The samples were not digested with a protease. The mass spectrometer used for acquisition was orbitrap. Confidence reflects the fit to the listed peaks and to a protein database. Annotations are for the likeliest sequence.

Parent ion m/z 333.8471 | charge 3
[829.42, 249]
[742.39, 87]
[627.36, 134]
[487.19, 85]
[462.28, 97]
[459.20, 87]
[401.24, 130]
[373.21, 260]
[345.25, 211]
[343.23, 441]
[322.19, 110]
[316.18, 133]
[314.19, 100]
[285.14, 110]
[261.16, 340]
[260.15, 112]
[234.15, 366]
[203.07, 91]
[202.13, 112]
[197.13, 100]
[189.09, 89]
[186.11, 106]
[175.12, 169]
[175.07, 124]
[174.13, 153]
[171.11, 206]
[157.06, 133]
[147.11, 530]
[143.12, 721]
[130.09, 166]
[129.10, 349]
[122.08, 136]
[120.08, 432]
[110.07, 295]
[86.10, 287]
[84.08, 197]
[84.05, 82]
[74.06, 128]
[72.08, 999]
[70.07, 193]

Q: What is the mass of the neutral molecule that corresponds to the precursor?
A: 998.519 Da, i.e. (m/z − 1.00728) × 3.

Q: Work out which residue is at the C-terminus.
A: Lysine (K)

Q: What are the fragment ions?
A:
imm. V 72.08
a2 143.12
y1 147.11
y3 343.23
imm. F 120.08
y1-H2O 129.10
imm. H 110.07
y7 829.42
b2 171.11
imm. K-NH3 84.08
imm. P 70.07
y1-NH3 130.09
y5 627.36
y1++ 74.06
internal SD-CO 175.07
internal FH 285.14
internal PV 197.13
y5++ 314.19
y4-H2O 462.28
internal SD 203.07
y6 742.39
internal SDFH 487.19

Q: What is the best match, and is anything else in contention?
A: AVSDFHPVK (99%)

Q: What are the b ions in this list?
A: b2.

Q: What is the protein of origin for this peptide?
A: Dynein axonemal intermediate chain 3 (DNAI3, Q8IWG1), residues 83 to 91.

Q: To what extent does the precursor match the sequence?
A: Compared with the calculated m/z (333.8468), the error amounts to +0.9 ppm.

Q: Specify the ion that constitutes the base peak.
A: That's imm. V at m/z 72.08, in other words the immonium ion of valine.